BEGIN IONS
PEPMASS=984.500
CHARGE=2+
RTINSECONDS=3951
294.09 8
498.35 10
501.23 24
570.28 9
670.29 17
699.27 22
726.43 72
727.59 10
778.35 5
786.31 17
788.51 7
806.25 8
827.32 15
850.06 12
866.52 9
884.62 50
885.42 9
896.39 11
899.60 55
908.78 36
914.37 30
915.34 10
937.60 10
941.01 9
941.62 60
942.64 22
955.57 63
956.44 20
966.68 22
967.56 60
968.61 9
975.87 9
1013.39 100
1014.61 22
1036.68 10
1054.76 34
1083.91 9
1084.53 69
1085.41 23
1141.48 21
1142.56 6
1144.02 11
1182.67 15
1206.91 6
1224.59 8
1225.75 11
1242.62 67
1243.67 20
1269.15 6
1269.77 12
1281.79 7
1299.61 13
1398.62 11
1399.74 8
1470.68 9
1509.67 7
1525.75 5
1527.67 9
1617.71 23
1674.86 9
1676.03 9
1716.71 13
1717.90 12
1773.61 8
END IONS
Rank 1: GHVFEESQVAGTPMFVVK[+6.0201] (confidence 99%)
Modified residues: a heavy SILAC label on K18
Chemical formula: C83[13C]6H136N22O26S
Share of listed intensity explained: 68%
Bonds covered: 15 of 17
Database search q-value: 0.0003
From protein: Elongation factor 2 (Eef2, P58252)
Stretches of unproven order: G1-V3
Ion assignments:
y4 498.35
y6 726.43
y8 884.62
y9 955.57
y10 1054.76
y11 1182.67
y12 1269.77
y13 1398.62
y14 1527.67
y15 1674.86
b3 294.09
b5 570.28
b6 699.27
b7 786.31
b8 914.37
b9 1013.39
b10 1084.53
b11 1141.48
b12 1242.62
b13²⁺ 670.29
b14 1470.68
b15 1617.71
b16 1716.71
b17²⁺ 908.78
y8-H2O 866.52
y9-H2O 937.60
y10-H2O 1036.68
y14-H2O 1509.67
b8-H2O 896.39
b12-H2O 1224.59
y6+i 727.59
b8+i 915.34
y9+i 956.44
b10+i 1085.41
b11+i 1142.56
b12+i 1243.67
y13+i 1399.74
y15+i 1676.03
b16+i 1717.90

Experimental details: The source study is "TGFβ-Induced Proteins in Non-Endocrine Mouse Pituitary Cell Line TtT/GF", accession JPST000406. This one is from Mus musculus. The sample: strain: TtT/GF; material: cultured cells; silac mix: vehicle (light) and TGFβ (heavy); fraction: fraction 9. The proteins underwent trypsin digestion. The data come from LTQ Orbitrap. Fragments were measured at unit resolution, so match them within 0.5 m/z.